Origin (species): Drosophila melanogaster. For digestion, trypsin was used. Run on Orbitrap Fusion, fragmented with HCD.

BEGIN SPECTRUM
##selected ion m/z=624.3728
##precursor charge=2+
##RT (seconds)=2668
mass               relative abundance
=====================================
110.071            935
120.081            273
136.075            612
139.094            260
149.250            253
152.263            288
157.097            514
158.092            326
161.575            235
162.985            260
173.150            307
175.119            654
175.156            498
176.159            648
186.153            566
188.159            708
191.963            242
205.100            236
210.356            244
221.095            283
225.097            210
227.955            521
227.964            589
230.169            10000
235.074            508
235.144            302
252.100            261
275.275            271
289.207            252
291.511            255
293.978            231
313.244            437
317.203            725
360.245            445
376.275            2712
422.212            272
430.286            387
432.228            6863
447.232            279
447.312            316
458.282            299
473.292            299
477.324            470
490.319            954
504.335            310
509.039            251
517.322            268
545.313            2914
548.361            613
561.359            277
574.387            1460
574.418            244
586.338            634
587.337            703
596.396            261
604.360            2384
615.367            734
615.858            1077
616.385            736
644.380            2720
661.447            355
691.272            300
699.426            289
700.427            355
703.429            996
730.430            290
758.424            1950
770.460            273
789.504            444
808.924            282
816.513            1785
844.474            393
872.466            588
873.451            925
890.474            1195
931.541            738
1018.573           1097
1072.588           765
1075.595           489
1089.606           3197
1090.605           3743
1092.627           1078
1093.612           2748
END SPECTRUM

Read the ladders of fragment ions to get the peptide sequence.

A precursor at m/z 624.3728 with charge 2+ means a neutral mass of 1246.731 Da.

y series, read from the C-terminus, beginning at water plus a proton (19.018):
y1 376.275: +357.257 = K(+229.16)
y2 490.319: +114.044 = N
y3 604.360: +114.041 = N
y4 703.429: +99.069 = V
y5 816.513: +113.084 = L/I
y6 931.541: +115.028 = D
Last y ion to MH+: 316.20 = S with the terminal +229.16

The b ions, taken from the N-terminus, build up from a proton (1.007):
b1 317.203: +316.196 = S with the terminal +229.16
b2 432.228: +115.025 = D
b3 545.313: +113.085 = L/I
b4 644.380: +99.067 = V
b5 758.424: +114.044 = N
b6 872.466: +114.042 = N
Between the last b ion and the whole peptide (MH+ - H2O): 357.26 = K(+229.16)

Match: (tmt)-SDLVNNK(tmt), calculated mass 1246.729 Da. The ladders do not distinguish L from I.

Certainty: firm
Fragment assignments: 376.275 -> y1, 490.319 -> y2, 604.360 -> y3, 703.429 -> y4, 816.513 -> y5, 931.541 -> y6, 317.203 -> b1, 432.228 -> b2, 545.313 -> b3, 644.380 -> b4, 758.424 -> b5, 872.466 -> b6, 473.292 -> y2-NH3, 587.337 -> y3-NH3, 289.207 -> a1, 517.322 -> a3, 616.385 -> a4, 730.430 -> a5, 844.474 -> a6, 615.367 -> parent-H2O^2, 615.858 -> parent-NH3^2, 230.169 -> tag ion